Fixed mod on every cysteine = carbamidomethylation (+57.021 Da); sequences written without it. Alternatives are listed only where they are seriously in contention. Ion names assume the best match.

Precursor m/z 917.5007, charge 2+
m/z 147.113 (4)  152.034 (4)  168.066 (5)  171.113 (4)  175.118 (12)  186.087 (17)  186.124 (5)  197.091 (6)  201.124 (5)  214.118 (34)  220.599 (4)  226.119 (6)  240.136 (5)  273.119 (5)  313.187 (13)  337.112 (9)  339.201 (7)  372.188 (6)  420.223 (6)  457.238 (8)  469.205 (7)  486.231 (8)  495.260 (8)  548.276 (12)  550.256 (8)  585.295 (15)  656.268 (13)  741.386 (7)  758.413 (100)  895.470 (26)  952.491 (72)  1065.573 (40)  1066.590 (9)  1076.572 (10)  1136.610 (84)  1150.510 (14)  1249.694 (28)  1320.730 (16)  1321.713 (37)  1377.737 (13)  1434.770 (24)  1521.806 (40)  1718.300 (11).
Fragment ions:
175.118: y1 +R
548.276: y6
758.413: y8 +PI
895.470: y9 +H
952.491: y10 +G
1065.573: y11 +L
1136.610: y12 +A
1249.694: y13 +I
1320.730: y14 +A
1434.770: y16 +GG
1521.806: y17 +S
214.118: b2 +VN
313.187: b3 +V
457.238: b5 +SG
585.295: b7 +GA
1076.572: b12
741.386: y8-NH3
197.091: b2-NH3
186.124: a2
171.113: int. LG
186.087: int. GGA
273.119: int. SGGA
339.201: int. PIGA
Likeliest peptide: VNVSGGAIALGHPIGASGTR
Conf.: secure
Modified residues: none
Elemental formula: C78H132N26O25
Theoretical neutral mass: 1832.9857 Da
Precursor neutral mass: 1832.987 Da

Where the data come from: The study traces how sperm conjugation evolved across arthropods and uses comparative proteomics of spermatostyles (sperm conjugate structures) from true bugs to test for molecular convergence with beetles. Spermatostyles pooled from several males were prepared in two replicate samples per species, each split into four gel slices. Recorded for this sample: organism: Cuerna striata; material: spermatostyles (pooled from several males); extract: SDS-PAGE gel slice, in-gel tryptic digest; fraction: gel slice 4. Digestion: trypsin. MS/MS acquired on Orbitrap Fusion Lumos.